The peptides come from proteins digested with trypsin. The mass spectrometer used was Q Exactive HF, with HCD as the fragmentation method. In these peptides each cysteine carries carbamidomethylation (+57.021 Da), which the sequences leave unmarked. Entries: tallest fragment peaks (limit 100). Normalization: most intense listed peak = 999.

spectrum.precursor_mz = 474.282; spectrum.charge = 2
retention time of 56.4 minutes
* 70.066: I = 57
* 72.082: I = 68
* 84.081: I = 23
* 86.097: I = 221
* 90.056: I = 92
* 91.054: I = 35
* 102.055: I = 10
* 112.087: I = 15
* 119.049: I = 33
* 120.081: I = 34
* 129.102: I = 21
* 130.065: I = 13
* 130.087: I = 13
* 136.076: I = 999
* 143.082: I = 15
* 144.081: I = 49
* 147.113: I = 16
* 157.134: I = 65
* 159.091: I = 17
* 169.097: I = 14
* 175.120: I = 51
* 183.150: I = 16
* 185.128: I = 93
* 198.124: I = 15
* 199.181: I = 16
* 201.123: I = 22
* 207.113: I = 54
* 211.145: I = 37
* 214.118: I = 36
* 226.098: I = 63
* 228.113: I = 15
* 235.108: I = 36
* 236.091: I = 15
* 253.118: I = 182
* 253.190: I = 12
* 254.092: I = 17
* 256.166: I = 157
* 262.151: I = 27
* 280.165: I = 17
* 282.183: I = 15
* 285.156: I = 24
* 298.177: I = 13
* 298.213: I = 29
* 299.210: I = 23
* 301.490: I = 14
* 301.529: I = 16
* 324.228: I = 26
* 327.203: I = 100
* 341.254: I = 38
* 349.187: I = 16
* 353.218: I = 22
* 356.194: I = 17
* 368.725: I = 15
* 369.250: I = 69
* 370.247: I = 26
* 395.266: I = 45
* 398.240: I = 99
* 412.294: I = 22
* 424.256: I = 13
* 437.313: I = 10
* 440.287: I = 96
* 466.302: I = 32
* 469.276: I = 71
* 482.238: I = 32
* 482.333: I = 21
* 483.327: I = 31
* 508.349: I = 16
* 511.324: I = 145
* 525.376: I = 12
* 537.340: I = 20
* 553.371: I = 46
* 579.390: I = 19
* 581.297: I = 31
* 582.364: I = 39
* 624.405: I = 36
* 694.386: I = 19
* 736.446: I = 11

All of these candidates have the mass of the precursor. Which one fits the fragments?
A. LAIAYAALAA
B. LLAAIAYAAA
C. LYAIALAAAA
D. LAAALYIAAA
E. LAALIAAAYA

Select E (LAALIAAAYA). In terms of matched b and y ions, the counts are 4 for A, 5 for B, 1 for C, 5 for D and 8 for E.

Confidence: 99%
Interpreted peaks: L/I immonium (86.10); y(1) (90.06); Y immonium (136.08); internal-AA (143.08); a(2) (157.13); b(2) (185.13); internal-AAA (214.12); y(2)-H2O (235.11); y(2) (253.12); b(3) (256.17); internal-ALI (298.21); internal-IAAA (327.20); a(4) (341.25); b(4) (369.25); b(5) (482.33); a(6) (525.38); b(6) (553.37); b(7) (624.41)